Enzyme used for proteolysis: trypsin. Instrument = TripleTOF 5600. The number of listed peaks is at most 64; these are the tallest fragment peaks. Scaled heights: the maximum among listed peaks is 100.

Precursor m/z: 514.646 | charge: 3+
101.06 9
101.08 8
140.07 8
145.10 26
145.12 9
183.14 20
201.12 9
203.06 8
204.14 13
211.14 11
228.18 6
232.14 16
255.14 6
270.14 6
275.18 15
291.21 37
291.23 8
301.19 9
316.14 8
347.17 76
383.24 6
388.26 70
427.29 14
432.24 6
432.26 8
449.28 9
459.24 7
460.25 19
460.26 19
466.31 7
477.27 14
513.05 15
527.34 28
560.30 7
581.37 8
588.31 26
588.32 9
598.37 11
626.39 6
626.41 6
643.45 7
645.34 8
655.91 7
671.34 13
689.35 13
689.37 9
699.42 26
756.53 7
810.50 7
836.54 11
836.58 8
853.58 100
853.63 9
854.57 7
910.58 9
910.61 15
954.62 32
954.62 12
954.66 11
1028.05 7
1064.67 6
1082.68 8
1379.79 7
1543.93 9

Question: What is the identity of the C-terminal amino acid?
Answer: Lysine (K)

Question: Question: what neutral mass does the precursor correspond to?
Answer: With 1.00728 as the proton mass, (m/z − 1.00728) × 3 = 1540.916 Da.

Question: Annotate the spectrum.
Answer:
232.14,b1
291.21,y1
347.17,b2
388.26,y2
427.29,y6^2
432.26,a3
460.25,b3
527.34,y3-NH3
588.31,b4
598.37,y9^2
626.41,y4-NH3
643.45,y4
655.91,y10^2
671.34,b5-H2O
689.35,b5
756.53,y5
836.54,y6-NH3
853.58,y6
954.62,y7
1064.67,y8-H2O
1082.68,y8

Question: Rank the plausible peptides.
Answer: (itraq4)-SDLQTPLVRPK(itraq4) (99%)

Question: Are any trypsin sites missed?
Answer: There are none.